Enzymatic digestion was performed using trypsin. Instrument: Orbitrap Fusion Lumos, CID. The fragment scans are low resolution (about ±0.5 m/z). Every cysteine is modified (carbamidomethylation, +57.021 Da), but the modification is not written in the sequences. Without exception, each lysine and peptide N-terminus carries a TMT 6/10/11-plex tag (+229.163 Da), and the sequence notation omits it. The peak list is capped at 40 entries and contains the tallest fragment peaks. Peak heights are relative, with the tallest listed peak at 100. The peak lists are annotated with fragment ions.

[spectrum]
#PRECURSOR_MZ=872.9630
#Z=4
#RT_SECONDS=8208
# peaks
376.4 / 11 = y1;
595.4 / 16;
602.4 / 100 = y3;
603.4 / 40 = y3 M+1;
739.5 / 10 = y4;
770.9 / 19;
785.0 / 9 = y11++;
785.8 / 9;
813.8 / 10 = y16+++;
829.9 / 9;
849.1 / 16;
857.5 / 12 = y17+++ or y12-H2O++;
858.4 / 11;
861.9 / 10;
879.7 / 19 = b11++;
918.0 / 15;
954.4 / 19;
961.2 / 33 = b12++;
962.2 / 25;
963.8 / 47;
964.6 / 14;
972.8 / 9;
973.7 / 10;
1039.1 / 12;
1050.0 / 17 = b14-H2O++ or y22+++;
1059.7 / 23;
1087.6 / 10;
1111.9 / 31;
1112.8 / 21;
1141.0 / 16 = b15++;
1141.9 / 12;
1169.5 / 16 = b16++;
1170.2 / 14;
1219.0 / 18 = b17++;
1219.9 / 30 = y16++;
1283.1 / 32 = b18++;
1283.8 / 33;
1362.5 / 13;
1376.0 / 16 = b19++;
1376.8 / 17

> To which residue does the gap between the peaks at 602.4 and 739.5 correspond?
Here the gap is 137.1, a match for histidine (H) with its residue mass of 137.1.

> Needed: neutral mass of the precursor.
Taking the proton mass 1.00728 off the m/z and then multiplying by 4 gives 3487.823 Da.

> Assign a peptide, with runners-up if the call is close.
IEFISTMEGYKYPVYGVQWHPEK, good, 90%

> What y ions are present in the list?
y1, y3, y4, y11 and y16.

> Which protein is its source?
Gamma-glutamyl hydrolase (GGH, Q92820), residues 225 to 247.

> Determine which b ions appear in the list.
b11, b12, b15, b16, b17, b18 and b19.